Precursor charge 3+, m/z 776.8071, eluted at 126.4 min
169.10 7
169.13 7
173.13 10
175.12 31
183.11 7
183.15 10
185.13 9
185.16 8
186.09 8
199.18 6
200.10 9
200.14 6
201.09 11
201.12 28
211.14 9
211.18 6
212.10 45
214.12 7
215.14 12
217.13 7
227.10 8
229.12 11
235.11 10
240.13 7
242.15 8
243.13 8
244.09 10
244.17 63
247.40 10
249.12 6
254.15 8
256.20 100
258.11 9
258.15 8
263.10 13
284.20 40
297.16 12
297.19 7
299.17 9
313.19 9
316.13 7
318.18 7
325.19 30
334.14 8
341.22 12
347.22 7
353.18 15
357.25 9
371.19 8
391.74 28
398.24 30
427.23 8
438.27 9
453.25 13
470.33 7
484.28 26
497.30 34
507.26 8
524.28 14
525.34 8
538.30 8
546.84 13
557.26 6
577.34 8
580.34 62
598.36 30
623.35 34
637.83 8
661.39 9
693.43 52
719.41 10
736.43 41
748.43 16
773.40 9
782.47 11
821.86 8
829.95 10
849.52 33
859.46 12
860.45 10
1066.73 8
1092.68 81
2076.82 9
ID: (cam)-LLGGVTIAQGGVLPNIQAVLLPK
Match confidence: tentative
Annotated peaks:
| m/z | ion |
|---|---|
| 214.12 | int GGV |
| 240.13 | int GVT-H2O |
| 244.17 | y2 |
| 256.20 | a2 |
| 258.15 | int GVT |
| 284.20 | b2 |
| 313.19 | int IAQ |
| 325.19 | int LPN |
| 341.22 | b3 |
| 357.25 | y3 |
| 398.24 | b4 |
| 427.23 | int NIQA |
| 438.27 | int LPNI |
| 453.25 | int PNIQ |
| 470.33 | y4 |
| 497.30 | b5 |
| 524.28 | int PNIQA |
| 546.84 | y10^2 |
| 580.34 | b6-H2O |
| 598.36 | b6 |
| 623.35 | int PNIQAV |
| 693.43 | b7-H2O |
| 782.47 | b8 |
| 1092.68 | y10 |

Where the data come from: Sample organism: Homo sapiens. Sample conditions: strain: UM-UC-3; material: cultured cells; genotype: empty vector control; health: urothelial carcinoma; medium: DMEM GlutaMAX with 10% fetal calf serum. Cleavage enzyme: trypsin. Mass spectrometer Q Exactive, fragmentation HCD.